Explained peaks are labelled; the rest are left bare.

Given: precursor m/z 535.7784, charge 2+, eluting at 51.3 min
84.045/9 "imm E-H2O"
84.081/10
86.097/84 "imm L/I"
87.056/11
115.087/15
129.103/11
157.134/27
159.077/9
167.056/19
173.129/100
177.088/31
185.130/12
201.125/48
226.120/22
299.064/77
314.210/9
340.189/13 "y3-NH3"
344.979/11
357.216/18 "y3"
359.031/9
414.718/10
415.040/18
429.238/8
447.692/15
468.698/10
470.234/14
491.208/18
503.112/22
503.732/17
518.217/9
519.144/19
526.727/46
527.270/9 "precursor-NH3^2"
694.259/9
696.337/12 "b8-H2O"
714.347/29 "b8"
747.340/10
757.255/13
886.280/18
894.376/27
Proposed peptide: AQASIEGGPQL
Match probability: 45%
Lower-ranked matches: QQITENPQL (15%)
Neutral mass: 1069.542 Da

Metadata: Species: Homo sapiens. Sample details: run type: fraction series; strain: SK-N-MC expressing HLA-A*02:01; material: cells; health: Ewing sarcoma; treatment: interferon gamma; dose: 100 IU/mL; time: 24 h; extract: HLA class I peptides (bb7.2 immunoprecipitation); fraction: 3. Digestion protocol: none (no protease). Fragmentation: HCD; instrument: Orbitrap Fusion.